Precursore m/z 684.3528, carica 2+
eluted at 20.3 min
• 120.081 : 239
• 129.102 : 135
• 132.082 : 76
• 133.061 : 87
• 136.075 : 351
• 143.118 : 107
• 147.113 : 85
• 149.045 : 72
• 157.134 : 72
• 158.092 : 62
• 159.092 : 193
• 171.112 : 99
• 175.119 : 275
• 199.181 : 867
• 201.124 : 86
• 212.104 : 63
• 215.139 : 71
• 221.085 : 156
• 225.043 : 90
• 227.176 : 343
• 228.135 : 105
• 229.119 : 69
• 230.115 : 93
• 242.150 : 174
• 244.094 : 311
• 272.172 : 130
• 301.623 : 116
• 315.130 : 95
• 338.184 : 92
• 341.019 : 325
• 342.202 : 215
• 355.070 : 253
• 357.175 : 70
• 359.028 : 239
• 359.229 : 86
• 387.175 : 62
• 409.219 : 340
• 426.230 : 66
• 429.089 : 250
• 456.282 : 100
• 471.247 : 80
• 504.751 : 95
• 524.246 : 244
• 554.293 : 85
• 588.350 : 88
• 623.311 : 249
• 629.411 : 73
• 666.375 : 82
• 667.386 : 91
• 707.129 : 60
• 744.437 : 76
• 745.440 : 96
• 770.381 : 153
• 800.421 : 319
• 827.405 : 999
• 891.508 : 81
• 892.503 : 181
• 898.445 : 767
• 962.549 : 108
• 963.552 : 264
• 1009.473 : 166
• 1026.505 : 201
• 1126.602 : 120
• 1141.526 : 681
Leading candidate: LLDQAGFVDAYR [very strong]
Modifications: none; Formula: C62H94N16O19; Matched intensity: 58%; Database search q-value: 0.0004; Measured neutral mass: 1366.691 Da
Explained peaks: 175.119 y1 | 338.184 y2 | 409.219 y3 | 524.246 y4 | 623.311 y5 | 770.381 y6 | 827.405 y7 | 898.445 y8 | 1026.505 y9 | 1141.526 y10 | 227.176 b2 | 342.202 b3 | 158.092 y1-NH3 | 1009.473 y9-NH3 | 504.751 y9-H2O^2 | 199.181 a2 | 201.124 LD-CO internal | 229.119 LD internal | 244.094 DQ internal | 315.130 DQA internal | 357.175 LDQ internal | 120.081 immonium F | 136.075 immonium Y

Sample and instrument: The protease here was trypsin. Instrument: Q Exactive HF (fragmentation by HCD).